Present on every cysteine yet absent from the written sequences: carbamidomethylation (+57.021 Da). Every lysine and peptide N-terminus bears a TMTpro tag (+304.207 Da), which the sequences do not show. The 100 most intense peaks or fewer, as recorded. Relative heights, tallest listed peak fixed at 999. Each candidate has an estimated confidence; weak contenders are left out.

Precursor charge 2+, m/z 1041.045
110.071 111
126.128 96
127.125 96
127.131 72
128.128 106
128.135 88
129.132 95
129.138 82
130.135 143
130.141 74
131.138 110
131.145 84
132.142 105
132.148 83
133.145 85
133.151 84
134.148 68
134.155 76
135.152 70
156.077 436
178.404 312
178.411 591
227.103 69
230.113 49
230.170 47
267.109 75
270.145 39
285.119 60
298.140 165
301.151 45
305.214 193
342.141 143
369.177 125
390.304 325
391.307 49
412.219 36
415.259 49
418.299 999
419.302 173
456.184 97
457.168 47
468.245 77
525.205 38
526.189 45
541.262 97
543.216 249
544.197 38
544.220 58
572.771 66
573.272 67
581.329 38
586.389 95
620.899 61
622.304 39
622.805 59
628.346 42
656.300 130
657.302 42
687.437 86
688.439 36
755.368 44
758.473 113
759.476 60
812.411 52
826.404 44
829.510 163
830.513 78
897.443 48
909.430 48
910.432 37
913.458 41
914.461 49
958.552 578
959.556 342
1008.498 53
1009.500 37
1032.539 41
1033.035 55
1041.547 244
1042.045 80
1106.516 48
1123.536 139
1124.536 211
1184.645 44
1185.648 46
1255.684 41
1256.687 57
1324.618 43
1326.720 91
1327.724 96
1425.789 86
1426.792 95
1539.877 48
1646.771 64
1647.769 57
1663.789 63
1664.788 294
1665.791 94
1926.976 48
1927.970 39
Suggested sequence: LPATAAEPEAAVISNGEH
How sure: 99%
Modified residues: only the fixed ones; Chemical formula: C84[13C]7H146N22[15N]2O31; Calculated mass: 2080.0761 Da; Backbone bonds with an ion: 15 of 17; From protein: Hydroxymethylglutaryl-CoA synthase, cytoplasmic (HMGCS1, Q01581); Protein positions: 503-520; Precursor neutral mass: 2080.075 Da; Stretches of unproven order: P2-A3, P8-E9
What each peak is:
* 110.07 = imm(H)
* 126.13 = tag reporter
* 127.13 = tag reporter
* 127.13 = tag reporter
* 128.13 = tag reporter
* 128.14 = tag reporter
* 129.13 = tag reporter
* 129.14 = tag reporter
* 130.14 = tag reporter
* 130.14 = tag reporter
* 131.14 = tag reporter
* 131.15 = tag reporter
* 132.14 = tag reporter
* 132.15 = tag reporter
* 133.15 = tag reporter
* 133.15 = tag reporter
* 134.15 = tag reporter
* 134.16 = tag reporter
* 135.15 = tag reporter
* 156.08 = y1
* 227.10 = int EP
* 267.11 = y2-H2O
* 270.15 = int PAT
* 285.12 = y2
* 298.14 = int AEP
* 305.21 = tag ion
* 342.14 = y3
* 369.18 = int AAEP
* 390.30 = a1
* 391.31 = a1 iso1
* 412.22 = int PATAA
* 418.30 = b1
* 419.30 = b1 iso1
* 456.18 = y4
* 468.25 = int PEAAV
* 525.21 = y5-H2O
* 526.19 = y5-NH3
* 541.26 = int PATAAE
* 543.22 = y5
* 544.22 = y5 iso1
* 581.33 = int PEAAVI
* 586.39 = b3
* 656.30 = y6
* 657.30 = y6 iso1
* 687.44 = b4
* 688.44 = b4 iso1
* 755.37 = y7
* 758.47 = b5
* 759.48 = b5 iso1
* 826.40 = y8
* 829.51 = b6
* 830.51 = b6 iso1
* 897.44 = y9
* 958.55 = b7
* 959.56 = b7 iso1
* 1032.54 = parent-NH3++
* 1033.04 = parent-NH3++ iso1
* 1106.52 = y11-NH3
* 1123.54 = y11
* 1184.65 = b9
* 1185.65 = b9 iso1
* 1255.68 = b10
* 1256.69 = b10 iso1
* 1326.72 = b11
* 1327.72 = b11 iso1
* 1425.79 = b12
* 1426.79 = b12 iso1
* 1646.77 = y17-NH3
* 1647.77 = y17-NH3 iso1
* 1663.79 = y17

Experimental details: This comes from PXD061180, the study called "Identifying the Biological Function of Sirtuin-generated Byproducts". The sample is from Homo sapiens. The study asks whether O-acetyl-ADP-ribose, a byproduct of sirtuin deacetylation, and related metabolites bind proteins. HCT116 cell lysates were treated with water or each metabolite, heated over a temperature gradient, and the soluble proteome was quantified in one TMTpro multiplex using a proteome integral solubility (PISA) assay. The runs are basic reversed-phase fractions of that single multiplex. Recorded for this sample: strain: HCT116; material: cell lysate; extract: soluble fraction after 48-58 °C heat gradient; multiplexed treatments: water control, O-acetyl-ADP-ribose, ADP-ribose, nicotinamide, NAD, AMP (1 mM each). The protease used was trypsin. Spectra were recorded on Orbitrap Fusion Lumos using HCD fragmentation.